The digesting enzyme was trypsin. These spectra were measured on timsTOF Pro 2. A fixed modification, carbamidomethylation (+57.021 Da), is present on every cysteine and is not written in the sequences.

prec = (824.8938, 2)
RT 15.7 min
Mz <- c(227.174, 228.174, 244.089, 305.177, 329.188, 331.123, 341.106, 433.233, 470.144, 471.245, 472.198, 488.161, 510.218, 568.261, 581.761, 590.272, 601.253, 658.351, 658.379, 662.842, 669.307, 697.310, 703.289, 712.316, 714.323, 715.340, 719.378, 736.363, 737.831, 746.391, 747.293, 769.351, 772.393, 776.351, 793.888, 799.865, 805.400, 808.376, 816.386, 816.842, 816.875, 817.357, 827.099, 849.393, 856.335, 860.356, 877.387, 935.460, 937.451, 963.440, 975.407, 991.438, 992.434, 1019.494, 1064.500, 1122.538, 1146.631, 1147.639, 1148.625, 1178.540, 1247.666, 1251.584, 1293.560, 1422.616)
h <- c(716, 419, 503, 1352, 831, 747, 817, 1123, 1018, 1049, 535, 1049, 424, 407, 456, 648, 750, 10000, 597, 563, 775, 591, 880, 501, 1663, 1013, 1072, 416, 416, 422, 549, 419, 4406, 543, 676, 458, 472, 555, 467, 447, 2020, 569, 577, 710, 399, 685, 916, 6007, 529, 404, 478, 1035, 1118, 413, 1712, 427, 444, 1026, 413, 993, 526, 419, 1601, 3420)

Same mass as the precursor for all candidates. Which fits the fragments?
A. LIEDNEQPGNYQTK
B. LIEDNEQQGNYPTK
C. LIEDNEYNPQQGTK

Candidate C, LIEDNEYNPQQGTK.

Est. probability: 99%
Annotated peaks:
227.174  b2
305.177  y3
433.233  y4
471.245  b4
488.161  internal-EDNE
568.261  b5-NH3
658.351  y6
697.310  b6-NH3
703.289  y12-NH3²⁺
714.323  b6
772.393  y7
816.386  p-NH3²⁺
849.393  a7
860.356  b7-NH3
877.387  b7
935.460  y8
963.440  a8
991.438  b8
992.434  b8 13C
1064.500  y9
1178.540  y10
1293.560  y11
1422.616  y12